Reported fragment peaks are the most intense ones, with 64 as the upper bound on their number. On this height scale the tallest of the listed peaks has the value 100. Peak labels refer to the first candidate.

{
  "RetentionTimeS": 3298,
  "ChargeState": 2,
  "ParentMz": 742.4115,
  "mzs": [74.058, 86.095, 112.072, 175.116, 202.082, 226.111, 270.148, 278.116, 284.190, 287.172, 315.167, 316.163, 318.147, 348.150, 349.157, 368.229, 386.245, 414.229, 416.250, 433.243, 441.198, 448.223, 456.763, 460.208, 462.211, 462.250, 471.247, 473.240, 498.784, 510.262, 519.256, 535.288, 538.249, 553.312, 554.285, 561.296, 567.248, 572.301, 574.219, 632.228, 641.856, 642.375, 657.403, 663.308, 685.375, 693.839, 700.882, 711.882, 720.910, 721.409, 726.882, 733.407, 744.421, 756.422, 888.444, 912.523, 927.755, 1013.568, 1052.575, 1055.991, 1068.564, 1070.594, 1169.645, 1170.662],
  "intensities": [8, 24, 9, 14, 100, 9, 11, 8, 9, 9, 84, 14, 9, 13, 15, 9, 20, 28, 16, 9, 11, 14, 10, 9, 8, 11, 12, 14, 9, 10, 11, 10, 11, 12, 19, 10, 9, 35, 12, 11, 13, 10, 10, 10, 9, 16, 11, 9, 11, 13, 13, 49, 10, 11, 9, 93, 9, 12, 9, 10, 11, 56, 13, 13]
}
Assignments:
mz,ion
175.12,y1 +R
657.40,y5
744.42,y6 +S
912.52,y8 +PA
456.76,y8²⁺
1013.57,y9 +T
1070.59,y10 +G
1169.65,y11 +V
202.08,b2 +SN
315.17,b3 +I
414.23,b4 +V
471.25,b5 +G
572.30,b6 +T
1068.56,b11
498.78,y9-NH3²⁺
1052.58,y10-H2O
554.29,b6-H2O
287.17,a3
733.41,precursor-H2O²⁺
86.10,Imm-L/I
Candidate peptides:
1. SNIVGTPASQLLQR (0.90)
Elemental formula: C63H110N20O21
Mass error: -4.7 ppm
Intensity explained: 55%
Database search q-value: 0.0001
From protein: Bifunctional protein FolD (L484_006559, W9RX84)
Neutral mass: 1482.808 Da
Stretches of unproven order: S1-N2, P7-A8, Q10-L11, L12-Q13

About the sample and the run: Sample origin: Morus alba. Sample conditions: material: suspension culture cells; extract: total protein, phenol extraction, tryptic digest. Digested with trypsin. Fragmentation by CID; spectra measured on 6550 iFunnel Q-TOF LC/MS.